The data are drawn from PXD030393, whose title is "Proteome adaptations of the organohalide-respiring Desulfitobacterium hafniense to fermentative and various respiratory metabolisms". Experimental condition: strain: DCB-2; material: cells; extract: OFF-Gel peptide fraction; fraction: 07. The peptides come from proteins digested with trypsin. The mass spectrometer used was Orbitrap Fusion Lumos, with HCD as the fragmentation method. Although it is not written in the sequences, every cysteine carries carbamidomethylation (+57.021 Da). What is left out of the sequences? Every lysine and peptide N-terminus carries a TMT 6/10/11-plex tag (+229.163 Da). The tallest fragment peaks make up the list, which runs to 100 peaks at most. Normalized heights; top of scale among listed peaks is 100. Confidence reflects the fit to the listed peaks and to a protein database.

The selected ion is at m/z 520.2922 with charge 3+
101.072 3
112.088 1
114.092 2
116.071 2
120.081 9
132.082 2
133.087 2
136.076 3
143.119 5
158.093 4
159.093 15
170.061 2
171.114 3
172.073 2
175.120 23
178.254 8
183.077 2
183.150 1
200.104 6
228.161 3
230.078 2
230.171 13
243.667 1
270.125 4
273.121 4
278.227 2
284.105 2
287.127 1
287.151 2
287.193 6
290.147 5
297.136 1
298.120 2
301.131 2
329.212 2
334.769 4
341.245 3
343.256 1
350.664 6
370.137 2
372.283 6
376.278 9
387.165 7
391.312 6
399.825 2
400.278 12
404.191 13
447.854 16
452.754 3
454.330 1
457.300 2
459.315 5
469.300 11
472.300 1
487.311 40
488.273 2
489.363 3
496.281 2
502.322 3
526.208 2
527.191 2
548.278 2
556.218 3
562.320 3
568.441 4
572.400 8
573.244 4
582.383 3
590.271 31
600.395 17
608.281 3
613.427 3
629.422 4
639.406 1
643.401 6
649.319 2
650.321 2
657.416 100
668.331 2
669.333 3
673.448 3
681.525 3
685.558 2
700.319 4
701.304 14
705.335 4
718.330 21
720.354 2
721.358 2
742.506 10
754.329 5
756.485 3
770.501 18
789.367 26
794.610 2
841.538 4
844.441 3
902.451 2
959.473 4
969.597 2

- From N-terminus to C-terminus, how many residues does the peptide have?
  The peptide is 12 residues long.

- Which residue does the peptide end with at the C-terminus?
  R, that is, arginine.

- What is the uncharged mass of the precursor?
  The neutral mass is 1557.855 Da, from (m/z − 1.00728) × 3.

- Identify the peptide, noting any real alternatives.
  1) GLSLGLAQWNDR (0.99)

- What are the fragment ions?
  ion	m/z
b5	657.42
b3	487.31
y4	590.27
y6	789.37
y1	175.12
y5	718.33
b6	770.50
b4	600.40
imm(W)	159.09
y5-NH3	701.30
y3	404.19
cleaved tag	230.17
b2	400.28
b3-H2O	469.30
a6	742.51
a4	572.40
y3-NH3	387.17
y5-H2O^2+	350.66
b1	287.19
int AQ	200.10
a2	372.28
int LG-CO	143.12
a3	459.32
y2	290.15
b7	841.54
y5-H2O	700.32
y8	959.47
a5	629.42
y4-NH3	573.24
y1-NH3	158.09
y2-NH3	273.12
b4-H2O	582.38
imm(Q)	101.07
int LG	171.11
int WN	301.13
y7	902.45
b8	969.60
int ND	230.08
imm(R-NH3)	112.09
y4-NH3^2+	287.13
b5-H2O	639.41

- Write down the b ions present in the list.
  b1, b2, b3, b4, b5, b6, b7 and b8.